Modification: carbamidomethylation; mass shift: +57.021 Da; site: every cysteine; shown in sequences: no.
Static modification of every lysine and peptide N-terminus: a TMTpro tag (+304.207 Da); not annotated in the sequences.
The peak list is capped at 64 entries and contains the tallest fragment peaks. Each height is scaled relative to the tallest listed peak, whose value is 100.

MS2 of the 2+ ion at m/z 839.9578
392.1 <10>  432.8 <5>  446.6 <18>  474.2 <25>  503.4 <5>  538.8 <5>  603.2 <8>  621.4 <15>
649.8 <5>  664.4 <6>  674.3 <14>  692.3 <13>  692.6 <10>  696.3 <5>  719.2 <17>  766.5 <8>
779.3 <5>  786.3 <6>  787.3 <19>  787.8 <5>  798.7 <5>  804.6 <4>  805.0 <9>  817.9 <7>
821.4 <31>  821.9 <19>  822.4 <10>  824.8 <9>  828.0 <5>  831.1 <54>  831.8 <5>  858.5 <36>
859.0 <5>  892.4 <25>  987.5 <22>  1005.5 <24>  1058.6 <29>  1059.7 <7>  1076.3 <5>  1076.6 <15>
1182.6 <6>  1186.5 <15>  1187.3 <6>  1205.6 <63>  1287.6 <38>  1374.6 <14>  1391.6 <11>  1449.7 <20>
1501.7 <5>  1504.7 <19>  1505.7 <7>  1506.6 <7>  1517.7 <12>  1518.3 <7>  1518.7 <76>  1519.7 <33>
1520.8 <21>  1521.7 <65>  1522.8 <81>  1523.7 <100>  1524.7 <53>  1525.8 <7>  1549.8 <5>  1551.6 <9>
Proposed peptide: STQAEALAEWIR, 0.99
PTMs: only the fixed ones; Chemical formula: C68[13C]7H120N18[15N]2O23; Theoretical neutral mass: 1677.9011 Da; Cleavages seen: 11 of 11; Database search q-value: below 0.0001; Neutral mass: 1677.901 Da; Residues whose order the peaks leave open: none
Annotation:
b(1)	392.1
y(3)	474.2
b(3)	621.4
a(4)	664.4
y(5) or b(4)-H2O	674.3
b(4)	692.3
y(6)	787.3
b(5)	821.4
prec-H2O 2+	831.1
y(7)	858.5
b(6)	892.4
y(8)	987.5
b(7)	1005.5
y(9)	1058.6
y(9) isotope	1059.7
b(8)	1076.6
y(10)	1186.5
b(9)	1205.6
y(11)	1287.6
b(10)-NH3	1374.6
b(10)	1391.6
b(11)	1504.7
b(11) isotope	1505.7

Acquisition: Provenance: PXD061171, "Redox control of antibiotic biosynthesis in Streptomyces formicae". This sample is of Streptomyces formicae origin. Experimental condition: material: whole-cell biomass; medium: SFM agar; time: 5 days growth. Enzyme: trypsin. Spectra were acquired by CID fragmentation; the instrument was Orbitrap Eclipse. Low-resolution MS/MS; allow 0.5 m/z on fragment masses.